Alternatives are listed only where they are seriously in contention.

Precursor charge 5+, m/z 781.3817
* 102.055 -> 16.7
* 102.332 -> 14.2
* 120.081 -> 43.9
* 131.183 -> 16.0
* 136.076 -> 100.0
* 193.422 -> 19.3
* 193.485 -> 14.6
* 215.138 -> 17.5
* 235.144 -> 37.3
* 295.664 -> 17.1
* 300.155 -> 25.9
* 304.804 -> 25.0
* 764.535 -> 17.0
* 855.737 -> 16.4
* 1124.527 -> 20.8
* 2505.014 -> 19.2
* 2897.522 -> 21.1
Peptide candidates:
* LTEGFSFAQLGELYVSSALQWHQEGNHHIETM[Oxidation]VK 60%
Measured neutral mass: 3901.872 Da
Peaks accounted for: imm. E = 102.055 | imm. F = 120.081 | imm. Y = 136.076 | b2 = 215.138 | internal LGE = 300.155 | y19++ = 1124.527

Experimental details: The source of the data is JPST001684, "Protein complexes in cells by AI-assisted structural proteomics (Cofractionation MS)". Species sampled: Bacillus subtilis subsp. subtilis str. 168. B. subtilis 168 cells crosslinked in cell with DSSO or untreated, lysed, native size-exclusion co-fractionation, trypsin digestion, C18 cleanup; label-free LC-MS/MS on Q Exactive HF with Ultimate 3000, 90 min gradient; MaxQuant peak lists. Sample details: strain: 168. Proteins were digested with trypsin.